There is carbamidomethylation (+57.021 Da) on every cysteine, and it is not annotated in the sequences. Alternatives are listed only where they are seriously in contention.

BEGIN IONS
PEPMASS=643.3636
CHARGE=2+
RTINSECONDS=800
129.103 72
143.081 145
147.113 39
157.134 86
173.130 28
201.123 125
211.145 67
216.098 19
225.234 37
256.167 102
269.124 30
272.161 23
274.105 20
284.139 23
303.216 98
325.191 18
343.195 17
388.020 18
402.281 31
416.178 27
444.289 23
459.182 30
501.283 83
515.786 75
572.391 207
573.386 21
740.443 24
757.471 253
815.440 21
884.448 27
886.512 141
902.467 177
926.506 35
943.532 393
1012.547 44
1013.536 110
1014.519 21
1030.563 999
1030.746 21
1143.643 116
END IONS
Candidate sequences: {"(+43.01)-VLNTEANVVRK": "75%"}
Precursor neutral mass: 1284.713 Da
Ion assignments:
y1 147.113
y2 303.216
y3 402.281
y9 1030.563
y9^2+ 515.786
y10 1143.643
b1 143.081
b2 256.167
b8 884.448
y1-H2O 129.103
y9-H2O 1012.547
y9-NH3 1013.536
internal-NT 216.098
internal-NTEA 416.178

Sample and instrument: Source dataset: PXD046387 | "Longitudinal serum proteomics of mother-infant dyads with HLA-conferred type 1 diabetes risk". Biological source: Homo sapiens. Serum diluted in 8 M urea, reduced (DTT), alkylated (IAA), trypsin digested, SepPak desalted; 500 ng on EASY-nLC 1200 with 40 cm C18 column, Q Exactive HF, data-dependent top-15 HCD. Experimental condition: material: serum; clinical group: HLA-conferred type 1 diabetes risk. Digestion was done with trypsin. Recorded with HCD fragmentation (instrument: Q Exactive HF).